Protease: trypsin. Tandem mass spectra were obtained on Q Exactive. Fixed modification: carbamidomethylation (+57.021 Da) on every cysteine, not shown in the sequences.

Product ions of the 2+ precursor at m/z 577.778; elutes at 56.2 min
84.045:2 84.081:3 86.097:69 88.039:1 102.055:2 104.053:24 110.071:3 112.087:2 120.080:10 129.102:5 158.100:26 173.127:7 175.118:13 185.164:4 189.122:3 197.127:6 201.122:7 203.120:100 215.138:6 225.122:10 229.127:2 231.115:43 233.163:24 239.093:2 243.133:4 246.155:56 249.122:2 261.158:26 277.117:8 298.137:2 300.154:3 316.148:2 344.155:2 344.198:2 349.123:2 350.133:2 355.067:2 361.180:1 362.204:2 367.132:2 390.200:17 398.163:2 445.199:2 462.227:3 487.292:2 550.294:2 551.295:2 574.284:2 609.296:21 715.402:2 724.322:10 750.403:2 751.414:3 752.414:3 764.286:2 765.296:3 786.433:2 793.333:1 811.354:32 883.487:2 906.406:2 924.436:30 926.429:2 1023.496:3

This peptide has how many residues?
Residues: 10.

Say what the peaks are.
203.120 [a2]; 86.097 [imm. L/I]; 246.155 [y2]; 231.115 [b2]; 811.354 [y7]; 924.436 [y8]; 104.053 [imm. M]; 609.296 [y5]; 175.118 [y1]; 120.080 [imm. F]; 724.322 [y6]; 201.122 [IS internal]; 173.127 [IS-28 internal]; 1023.496 [y9]; 462.227 [y4]; 350.133 [SDF internal]; 344.198 [b3]; 229.127 [y2-17]; 249.122 [FT internal]; 112.087 [imm. R-17]; 445.199 [y4-17]; 298.137 [ISD-18 internal]; 344.155 [y3-17]; 316.148 [ISD internal]; 361.180 [y3]; 88.039 [imm. D]

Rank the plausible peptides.
MVISDFTDAR
Est. probability: 99%
Lower-ranked matches: none found

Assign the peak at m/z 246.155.
For m/z 246.155, the assignment is y2: the last 2 residues (AR), charge 1+.

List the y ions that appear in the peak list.
y1, y2, y3, y4, y5, y6, y7, y8 and y9.